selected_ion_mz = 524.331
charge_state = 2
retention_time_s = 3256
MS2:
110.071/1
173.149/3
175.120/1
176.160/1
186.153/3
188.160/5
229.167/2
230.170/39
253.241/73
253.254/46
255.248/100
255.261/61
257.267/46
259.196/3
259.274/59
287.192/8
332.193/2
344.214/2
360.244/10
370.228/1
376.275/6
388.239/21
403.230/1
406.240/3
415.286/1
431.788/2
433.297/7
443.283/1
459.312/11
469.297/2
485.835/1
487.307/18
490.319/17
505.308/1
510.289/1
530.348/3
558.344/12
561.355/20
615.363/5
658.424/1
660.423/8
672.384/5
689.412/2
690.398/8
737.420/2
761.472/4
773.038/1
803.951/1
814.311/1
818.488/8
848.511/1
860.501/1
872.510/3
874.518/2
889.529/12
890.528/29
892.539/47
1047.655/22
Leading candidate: (+229.16)-GTVAGGK(+229.16) (99%)
PTMs: a TMT 6/10/11-plex tag on the N-terminus and a TMT 6/10/11-plex tag on K7; Formula: C40[13C]8H84N10[15N]2O13; Calculated mass: 1046.6490 Da; Bond coverage: 6 of 6; Measured neutral mass: 1046.647 Da; Residues whose order the peaks leave open: none
What each peak is:
376.28: y1
433.30: y2
490.32: y3
561.36: y4
660.42: y5
761.47: y6
287.19: b1
388.24: b2
487.31: b3
558.34: b4
615.36: b5
672.38: b6
415.29: y2-18
370.23: b2-18
469.30: b3-18
259.20: a1
360.24: a2
459.31: a3
530.35: a4
1047.66: precursor
230.17: intact tag

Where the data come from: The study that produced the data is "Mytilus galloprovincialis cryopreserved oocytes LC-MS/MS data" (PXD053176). The sample is from Mytilus galloprovincialis. Recorded for this sample: material: oocytes; multiplexed conditions: seawater control, DMSO 1.5 M, ethylene glycol 1.5 M, each cryoprotectant with flash freezing or monitored slow freezing; fraction: 5. Digestion protease: trypsin. MS instrument: LTQ Orbitrap Elite.